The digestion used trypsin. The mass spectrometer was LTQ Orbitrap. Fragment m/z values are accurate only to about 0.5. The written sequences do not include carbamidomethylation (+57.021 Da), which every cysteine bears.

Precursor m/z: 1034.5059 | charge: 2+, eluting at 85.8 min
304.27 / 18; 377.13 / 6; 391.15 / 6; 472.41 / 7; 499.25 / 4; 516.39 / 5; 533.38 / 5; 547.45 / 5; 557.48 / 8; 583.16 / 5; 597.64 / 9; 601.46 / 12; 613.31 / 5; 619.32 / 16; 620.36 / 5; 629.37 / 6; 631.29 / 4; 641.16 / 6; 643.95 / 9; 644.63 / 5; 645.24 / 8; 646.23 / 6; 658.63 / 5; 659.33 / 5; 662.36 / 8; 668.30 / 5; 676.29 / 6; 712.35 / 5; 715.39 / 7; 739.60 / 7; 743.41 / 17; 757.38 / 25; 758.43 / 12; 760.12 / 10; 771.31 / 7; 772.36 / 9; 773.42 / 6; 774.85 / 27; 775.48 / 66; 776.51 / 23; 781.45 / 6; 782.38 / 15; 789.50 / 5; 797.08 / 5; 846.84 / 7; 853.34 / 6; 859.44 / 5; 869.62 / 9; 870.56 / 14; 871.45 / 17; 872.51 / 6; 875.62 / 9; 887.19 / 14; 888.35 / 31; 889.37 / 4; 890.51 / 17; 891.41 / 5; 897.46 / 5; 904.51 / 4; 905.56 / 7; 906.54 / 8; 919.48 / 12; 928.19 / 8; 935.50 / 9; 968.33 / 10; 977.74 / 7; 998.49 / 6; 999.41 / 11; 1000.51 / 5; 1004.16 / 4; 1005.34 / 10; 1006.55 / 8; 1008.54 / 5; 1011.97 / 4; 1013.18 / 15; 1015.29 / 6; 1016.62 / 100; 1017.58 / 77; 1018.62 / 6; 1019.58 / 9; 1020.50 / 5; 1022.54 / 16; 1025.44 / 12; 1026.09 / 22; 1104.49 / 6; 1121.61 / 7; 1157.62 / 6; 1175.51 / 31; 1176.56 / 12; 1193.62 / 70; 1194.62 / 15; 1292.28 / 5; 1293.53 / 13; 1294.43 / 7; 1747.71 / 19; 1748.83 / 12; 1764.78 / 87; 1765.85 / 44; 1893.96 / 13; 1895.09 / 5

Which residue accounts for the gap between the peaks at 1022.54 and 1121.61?
The separation is 99.07, consistent with valine (V) at residue mass 99.07.

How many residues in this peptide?
It has 18 residues.

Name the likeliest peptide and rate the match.
NVYVGNIDFVGDSLRDER, 0.99

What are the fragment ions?
304.27 y(2)
377.13 b(3)
516.39 b(5)-17
533.38 b(5)
597.64 y(10)^2+
619.32 a(6)
629.37 b(6)-18
743.41 b(7)-17
757.38 y(6)-18
775.48 y(6)
776.51 y(6) isotope
797.08 y(14)^2+
875.62 b(8)
890.51 y(7)
891.41 y(7) isotope
928.19 y(16)^2+
977.74 y(17)^2+
1022.54 b(9)
1025.44 parent-18^2+
1121.61 b(10)
1193.62 y(10)
1194.62 y(10) isotope
1293.53 b(12)
1294.43 b(12) isotope
1764.78 b(16)
1765.85 b(16) isotope
1893.96 b(17)
1895.09 b(17) isotope